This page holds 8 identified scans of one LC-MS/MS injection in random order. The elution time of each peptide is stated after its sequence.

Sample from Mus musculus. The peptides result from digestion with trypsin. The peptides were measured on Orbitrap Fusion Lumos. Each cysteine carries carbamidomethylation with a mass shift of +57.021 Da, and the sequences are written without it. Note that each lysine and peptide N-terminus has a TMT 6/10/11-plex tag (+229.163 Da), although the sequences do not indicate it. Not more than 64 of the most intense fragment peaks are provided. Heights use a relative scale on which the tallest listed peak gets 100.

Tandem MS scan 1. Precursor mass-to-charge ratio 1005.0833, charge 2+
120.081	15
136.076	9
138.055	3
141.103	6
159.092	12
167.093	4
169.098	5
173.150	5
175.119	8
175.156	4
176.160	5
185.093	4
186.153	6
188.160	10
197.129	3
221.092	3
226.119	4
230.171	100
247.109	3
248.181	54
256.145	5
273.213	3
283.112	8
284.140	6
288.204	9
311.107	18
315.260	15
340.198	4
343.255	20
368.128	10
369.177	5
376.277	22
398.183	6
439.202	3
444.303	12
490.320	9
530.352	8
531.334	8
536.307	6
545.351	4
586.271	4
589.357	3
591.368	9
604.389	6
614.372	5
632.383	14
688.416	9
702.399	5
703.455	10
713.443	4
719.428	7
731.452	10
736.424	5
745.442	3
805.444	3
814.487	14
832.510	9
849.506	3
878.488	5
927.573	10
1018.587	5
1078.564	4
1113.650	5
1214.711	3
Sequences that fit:
1. LTSTVM[+15.9949]LWLQTNK (very strong)
Peak identities:
120.081	15	?
136.076	9	?
138.055	3	?
141.103	6	?
159.092	12	immonium W
167.093	4	?
169.098	5	?
173.150	5	?
175.119	8	?
175.156	4	?
176.160	5	?
185.093	4	?
186.153	6	?
188.160	10	?
197.129	3	?
221.092	3	?
226.119	4	?
230.171	100	cleaved tag
247.109	3	?
248.181	54	?
256.145	5	?
273.213	3	?
283.112	8	?
284.140	6	?
288.204	9	?
311.107	18	?
315.260	15	a1
340.198	4	?
343.255	20	b1
368.128	10	?
369.177	5	?
376.277	22	y1
398.183	6	?
439.202	3	?
444.303	12	b2
490.320	9	y2
530.352	8	?
531.334	8	b3
536.307	6	?
545.351	4	?
586.271	4	?
589.357	3	?
591.368	9	y3
604.389	6	a4
614.372	5	b4-H2O
632.383	14	b4
688.416	9	?
702.399	5	y4-NH3
703.455	10	a5
713.443	4	b5-H2O
719.428	7	y4
731.452	10	b5
736.424	5	?
745.442	3	?
805.444	3	?
814.487	14	b6-CH4SO
832.510	9	y5
849.506	3	?
878.488	5	b6
927.573	10	b7-CH4SO
1018.587	5	y6
1078.564	4	?
1113.650	5	b8-CH4SO
1214.711	3	y8-CH4SO
tR = 114.3 min

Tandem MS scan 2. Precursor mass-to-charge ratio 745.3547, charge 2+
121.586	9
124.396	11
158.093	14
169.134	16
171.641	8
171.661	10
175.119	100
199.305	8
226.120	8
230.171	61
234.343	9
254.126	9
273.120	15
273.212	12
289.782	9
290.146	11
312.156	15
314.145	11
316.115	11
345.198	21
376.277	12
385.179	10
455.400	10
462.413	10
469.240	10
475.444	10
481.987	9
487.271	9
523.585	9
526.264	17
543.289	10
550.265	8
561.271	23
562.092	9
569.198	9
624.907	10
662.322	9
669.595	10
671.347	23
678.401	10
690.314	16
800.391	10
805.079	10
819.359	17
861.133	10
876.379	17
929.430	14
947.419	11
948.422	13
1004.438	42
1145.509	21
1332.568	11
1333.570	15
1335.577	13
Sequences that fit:
1. DSEEEGAGPVDR (very strong)
Peak identities:
121.586	9	?
124.396	11	?
158.093	14	y1-NH3
169.134	16	?
171.641	8	?
171.661	10	?
175.119	100	y1
199.305	8	?
226.120	8	internal AGP
230.171	61	cleaved tag
234.343	9	?
254.126	9	?
273.120	15	y2-NH3
273.212	12	?
289.782	9	?
290.146	11	y2
312.156	15	internal PVD
314.145	11	?
316.115	11	internal EEG
345.198	21	b1
376.277	12	?
385.179	10	?
455.400	10	?
462.413	10	?
469.240	10	y4-NH3
475.444	10	?
481.987	9	?
487.271	9	?
523.585	9	?
526.264	17	y5-NH3
543.289	10	y5
550.265	8	?
561.271	23	b3
562.092	9	?
569.198	9	?
624.907	10	?
662.322	9	a4
669.595	10	?
671.347	23	y7
678.401	10	?
690.314	16	b4
800.391	10	y8
805.079	10	?
819.359	17	b5
861.133	10	?
876.379	17	b6
929.430	14	y9
947.419	11	b7
948.422	13	b7 iso1
1004.438	42	b8
1145.509	21	y11
1332.568	11	?
1333.570	15	?
1335.577	13	?
tR = 24.4 min

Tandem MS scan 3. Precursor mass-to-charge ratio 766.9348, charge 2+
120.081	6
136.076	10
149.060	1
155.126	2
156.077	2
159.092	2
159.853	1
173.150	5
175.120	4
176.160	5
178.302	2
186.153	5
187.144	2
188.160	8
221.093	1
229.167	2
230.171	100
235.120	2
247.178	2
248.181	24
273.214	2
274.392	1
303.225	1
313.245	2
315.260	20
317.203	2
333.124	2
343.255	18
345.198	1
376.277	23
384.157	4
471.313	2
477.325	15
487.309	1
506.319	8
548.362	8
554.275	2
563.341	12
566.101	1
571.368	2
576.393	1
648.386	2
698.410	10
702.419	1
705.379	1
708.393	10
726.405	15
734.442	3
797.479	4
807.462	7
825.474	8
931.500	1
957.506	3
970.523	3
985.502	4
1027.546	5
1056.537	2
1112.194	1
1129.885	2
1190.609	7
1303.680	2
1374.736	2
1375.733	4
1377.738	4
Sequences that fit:
1. IYGYVCATK (very strong)
Peak identities:
120.081	6	?
136.076	10	immonium Y
149.060	1	?
155.126	2	?
156.077	2	?
159.092	2	?
159.853	1	?
173.150	5	?
175.120	4	?
176.160	5	?
178.302	2	?
186.153	5	?
187.144	2	?
188.160	8	?
221.093	1	internal YG
229.167	2	?
230.171	100	cleaved tag
235.120	2	?
247.178	2	?
248.181	24	?
273.214	2	?
274.392	1	?
303.225	1	?
313.245	2	?
315.260	20	a1
317.203	2	?
333.124	2	internal CAT
343.255	18	b1
345.198	1	?
376.277	23	y1
384.157	4	internal YGY
471.313	2	?
477.325	15	y2
487.309	1	?
506.319	8	b2
548.362	8	y3
554.275	2	?
563.341	12	b3
566.101	1	?
571.368	2	?
576.393	1	?
648.386	2	?
698.410	10	a4
702.419	1	?
705.379	1	?
708.393	10	y4
726.405	15	b4
734.442	3	?
797.479	4	a5
807.462	7	y5
825.474	8	b5
931.500	1	?
957.506	3	a6
970.523	3	y6
985.502	4	b6
1027.546	5	y7
1056.537	2	b7
1112.194	1	?
1129.885	2	?
1190.609	7	y8
1303.680	2	?
1374.736	2	?
1375.733	4	?
1377.738	4	?
tR = 78.4 min

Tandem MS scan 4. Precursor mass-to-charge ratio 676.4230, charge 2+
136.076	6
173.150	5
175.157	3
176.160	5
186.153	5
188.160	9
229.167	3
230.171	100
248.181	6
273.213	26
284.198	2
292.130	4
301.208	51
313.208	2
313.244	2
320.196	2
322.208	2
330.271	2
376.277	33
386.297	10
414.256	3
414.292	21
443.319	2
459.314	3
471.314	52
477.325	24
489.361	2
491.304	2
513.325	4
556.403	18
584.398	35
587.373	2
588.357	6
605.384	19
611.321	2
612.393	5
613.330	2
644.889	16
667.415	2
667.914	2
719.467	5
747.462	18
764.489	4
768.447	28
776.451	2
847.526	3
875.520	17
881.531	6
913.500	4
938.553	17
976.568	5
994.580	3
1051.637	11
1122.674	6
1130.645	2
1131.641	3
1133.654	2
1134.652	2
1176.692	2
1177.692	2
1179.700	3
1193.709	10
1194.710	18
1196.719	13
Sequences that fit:
1. ALGIYQTK (very strong)
Peak identities:
136.076	6	immonium Y
173.150	5	?
175.157	3	?
176.160	5	?
186.153	5	?
188.160	9	?
229.167	3	?
230.171	100	cleaved tag
248.181	6	?
273.213	26	a1
284.198	2	internal LGI
292.130	4	internal YQ
301.208	51	b1
313.208	2	?
313.244	2	?
320.196	2	?
322.208	2	?
330.271	2	?
376.277	33	y1
386.297	10	a2
414.256	3	?
414.292	21	b2
443.319	2	a3
459.314	3	y2-H2O
471.314	52	b3
477.325	24	y2
489.361	2	?
491.304	2	?
513.325	4	?
556.403	18	a4
584.398	35	b4
587.373	2	y3-H2O
588.357	6	y3-NH3
605.384	19	y3
611.321	2	?
612.393	5	?
613.330	2	?
644.889	16	?
667.415	2	precursor-H2O^2
667.914	2	precursor-NH3^2
719.467	5	a5
747.462	18	b5
764.489	4	?
768.447	28	y4
776.451	2	?
847.526	3	a6
875.520	17	b6
881.531	6	y5
913.500	4	?
938.553	17	y6
976.568	5	b7
994.580	3	?
1051.637	11	y7
1122.674	6	?
1130.645	2	?
1131.641	3	?
1133.654	2	?
1134.652	2	?
1176.692	2	?
1177.692	2	?
1179.700	3	?
1193.709	10	?
1194.710	18	?
1196.719	13	?
tR = 70.6 min

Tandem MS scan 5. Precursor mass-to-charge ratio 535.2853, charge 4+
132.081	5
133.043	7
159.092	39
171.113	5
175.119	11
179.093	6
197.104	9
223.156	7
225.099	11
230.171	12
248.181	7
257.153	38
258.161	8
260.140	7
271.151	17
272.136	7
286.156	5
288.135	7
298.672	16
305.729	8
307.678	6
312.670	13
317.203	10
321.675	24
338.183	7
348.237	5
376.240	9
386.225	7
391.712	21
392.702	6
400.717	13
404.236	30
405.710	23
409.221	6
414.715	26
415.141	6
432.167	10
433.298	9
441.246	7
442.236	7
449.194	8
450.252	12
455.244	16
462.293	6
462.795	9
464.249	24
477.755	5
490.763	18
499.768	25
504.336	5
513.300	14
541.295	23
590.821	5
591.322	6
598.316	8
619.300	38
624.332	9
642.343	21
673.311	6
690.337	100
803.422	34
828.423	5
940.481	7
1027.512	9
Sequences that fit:
1. SSHTWVALSHIAGLCNR (very strong)
Peak identities:
132.081	5	?
133.043	7	immonium C(cam)
159.092	39	immonium W
171.113	5	internal VA
175.119	11	y1
179.093	6	?
197.104	9	?
223.156	7	?
225.099	11	y3^2
230.171	12	cleaved tag
248.181	7	?
257.153	38	?
258.161	8	internal WV-CO
260.140	7	internal TW-CO
271.151	17	b3^2
272.136	7	y2-NH3
286.156	5	internal WV
288.135	7	internal TW
298.672	16	?
305.729	8	?
307.678	6	?
312.670	13	b4-H2O^2
317.203	10	b1
321.675	24	b4^2
338.183	7	internal LSH
348.237	5	?
376.240	9	a2
386.225	7	b2-H2O
391.712	21	?
392.702	6	?
400.717	13	?
404.236	30	b2
405.710	23	b5-H2O^2
409.221	6	internal ALSH
414.715	26	b5^2
415.141	6	?
432.167	10	y3-NH3
433.298	9	?
441.246	7	?
442.236	7	?
449.194	8	y3
450.252	12	?
455.244	16	b6-H2O^2
462.293	6	?
462.795	9	?
464.249	24	b6^2
477.755	5	?
490.763	18	b7-H2O^2
499.768	25	b7^2
504.336	5	?
513.300	14	a3
541.295	23	b3
590.821	5	b9-H2O^2
591.322	6	b9-H2O^2 iso1
598.316	8	?
619.300	38	y5
624.332	9	b4-H2O
642.343	21	b4
673.311	6	y6-NH3
690.337	100	y6
803.422	34	y7
828.423	5	b5
940.481	7	y8
1027.512	9	y9
tR = 79.1 min

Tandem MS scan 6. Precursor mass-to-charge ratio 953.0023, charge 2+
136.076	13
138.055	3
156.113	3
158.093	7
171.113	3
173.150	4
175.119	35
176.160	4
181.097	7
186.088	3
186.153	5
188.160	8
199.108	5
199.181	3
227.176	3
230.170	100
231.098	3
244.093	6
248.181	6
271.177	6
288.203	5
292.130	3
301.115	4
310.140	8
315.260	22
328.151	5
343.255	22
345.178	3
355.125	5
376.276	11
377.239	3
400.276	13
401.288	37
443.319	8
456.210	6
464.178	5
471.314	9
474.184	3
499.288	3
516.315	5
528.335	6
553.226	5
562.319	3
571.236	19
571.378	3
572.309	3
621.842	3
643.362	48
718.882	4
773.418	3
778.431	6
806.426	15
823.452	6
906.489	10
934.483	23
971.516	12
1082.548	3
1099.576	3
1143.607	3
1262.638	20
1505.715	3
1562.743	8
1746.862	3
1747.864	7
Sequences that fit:
1. IGAGDYQPTEQDILR (very strong)
Peak identities:
136.076	13	immonium Y
138.055	3	?
156.113	3	?
158.093	7	y1-NH3
171.113	3	internal PT-CO
173.150	4	?
175.119	35	y1
176.160	4	?
181.097	7	internal PT-H2O
186.088	3	internal GAG
186.153	5	?
188.160	8	?
199.108	5	internal PT
199.181	3	internal IL-CO
227.176	3	internal IL
230.170	100	cleaved tag
231.098	3	internal TE
244.093	6	internal QD
248.181	6	?
271.177	6	y2-NH3
288.203	5	y2
292.130	3	internal YQ
301.115	4	internal GAGD
310.140	8	internal PTE-H2O
315.260	22	a1
328.151	5	internal PTE
343.255	22	b1
345.178	3	?
355.125	5	?
376.276	11	?
377.239	3	?
400.276	13	b2
401.288	37	y3
443.319	8	a3
456.210	6	internal QPTE
464.178	5	internal GDYQ
471.314	9	b3
474.184	3	internal TEQD
499.288	3	y4-NH3
516.315	5	y4
528.335	6	b4
553.226	5	?
562.319	3	?
571.236	19	internal PTEQD
571.378	3	?
572.309	3	?
621.842	3	?
643.362	48	b5
718.882	4	?
773.418	3	y6
778.431	6	a6
806.426	15	b6
823.452	6	?
906.489	10	a7
934.483	23	b7
971.516	12	y8
1082.548	3	y9-NH3
1099.576	3	y9
1143.607	3	?
1262.638	20	y10
1505.715	3	y13
1562.743	8	y14
1746.862	3	?
1747.864	7	?
tR = 87.9 min

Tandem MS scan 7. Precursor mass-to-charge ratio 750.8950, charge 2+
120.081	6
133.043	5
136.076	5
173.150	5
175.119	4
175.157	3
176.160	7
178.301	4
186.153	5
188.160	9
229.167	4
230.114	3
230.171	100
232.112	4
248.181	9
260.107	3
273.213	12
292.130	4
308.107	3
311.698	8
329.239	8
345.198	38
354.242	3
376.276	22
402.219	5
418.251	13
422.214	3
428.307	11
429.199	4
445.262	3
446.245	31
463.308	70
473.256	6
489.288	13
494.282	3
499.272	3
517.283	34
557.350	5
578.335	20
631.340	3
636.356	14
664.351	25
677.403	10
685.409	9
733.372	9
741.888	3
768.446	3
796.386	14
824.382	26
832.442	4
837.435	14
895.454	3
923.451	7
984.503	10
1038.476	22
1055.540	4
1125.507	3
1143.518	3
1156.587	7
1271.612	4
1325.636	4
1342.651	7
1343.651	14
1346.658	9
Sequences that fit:
1. DTAFCVDSK (very strong)
Peak identities:
120.081	6	immonium F
133.043	5	immonium C(cam)
136.076	5	?
173.150	5	?
175.119	4	?
175.157	3	?
176.160	7	?
178.301	4	?
186.153	5	?
188.160	9	?
229.167	4	?
230.114	3	?
230.171	100	cleaved tag
232.112	4	internal CV-CO
248.181	9	?
260.107	3	internal CV
273.213	12	?
292.130	4	?
308.107	3	internal FC
311.698	8	?
329.239	8	?
345.198	38	b1
354.242	3	?
376.276	22	y1
402.219	5	?
418.251	13	a2
422.214	3	?
428.307	11	?
429.199	4	?
445.262	3	?
446.245	31	b2
463.308	70	y2
473.256	6	?
489.288	13	a3
494.282	3	?
499.272	3	b3-H2O
517.283	34	b3
557.350	5	?
578.335	20	y3
631.340	3	?
636.356	14	a4
664.351	25	b4
677.403	10	y4
685.409	9	?
733.372	9	?
741.888	3	precursor-H2O^2
768.446	3	?
796.386	14	a5
824.382	26	b5
832.442	4	?
837.435	14	y5
895.454	3	a6
923.451	7	b6
984.503	10	y6
1038.476	22	b7
1055.540	4	y7
1125.507	3	b8
1143.518	3	?
1156.587	7	y8
1271.612	4	?
1325.636	4	?
1342.651	7	?
1343.651	14	?
1346.658	9	?
tR = 73.4 min

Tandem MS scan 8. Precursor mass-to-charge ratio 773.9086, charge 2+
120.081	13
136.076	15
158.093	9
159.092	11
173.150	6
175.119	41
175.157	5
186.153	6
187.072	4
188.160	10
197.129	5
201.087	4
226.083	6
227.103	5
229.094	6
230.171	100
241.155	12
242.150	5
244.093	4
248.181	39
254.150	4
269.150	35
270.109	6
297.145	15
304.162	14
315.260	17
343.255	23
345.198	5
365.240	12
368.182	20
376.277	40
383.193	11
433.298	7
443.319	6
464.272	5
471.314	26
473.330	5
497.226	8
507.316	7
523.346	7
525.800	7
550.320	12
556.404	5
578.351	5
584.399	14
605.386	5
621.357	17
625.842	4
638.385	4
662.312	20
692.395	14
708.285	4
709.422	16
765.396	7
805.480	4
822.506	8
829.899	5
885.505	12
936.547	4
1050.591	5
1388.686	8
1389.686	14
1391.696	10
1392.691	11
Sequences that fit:
1. LQIWDTAGEER (very strong)
Peak identities:
120.081	13	?
136.076	15	?
158.093	9	y1-NH3
159.092	11	immonium W
173.150	6	?
175.119	41	y1
175.157	5	?
186.153	6	?
187.072	4	?
188.160	10	?
197.129	5	?
201.087	4	?
226.083	6	?
227.103	5	?
229.094	6	?
230.171	100	cleaved tag
241.155	12	?
242.150	5	?
244.093	4	?
248.181	39	?
254.150	4	?
269.150	35	?
270.109	6	?
297.145	15	?
304.162	14	y2
315.260	17	a1
343.255	23	b1
345.198	5	?
365.240	12	?
368.182	20	?
376.277	40	?
383.193	11	?
433.298	7	?
443.319	6	a2
464.272	5	?
471.314	26	b2
473.330	5	?
497.226	8	?
507.316	7	?
523.346	7	?
525.800	7	?
550.320	12	?
556.404	5	a3
578.351	5	?
584.399	14	b3
605.386	5	?
621.357	17	?
625.842	4	?
638.385	4	?
662.312	20	y6
692.395	14	?
708.285	4	?
709.422	16	?
765.396	7	precursor-NH3^2
805.480	4	?
822.506	8	?
829.899	5	?
885.505	12	b5
936.547	4	?
1050.591	5	?
1388.686	8	?
1389.686	14	?
1391.696	10	?
1392.691	11	?
tR = 89.7 min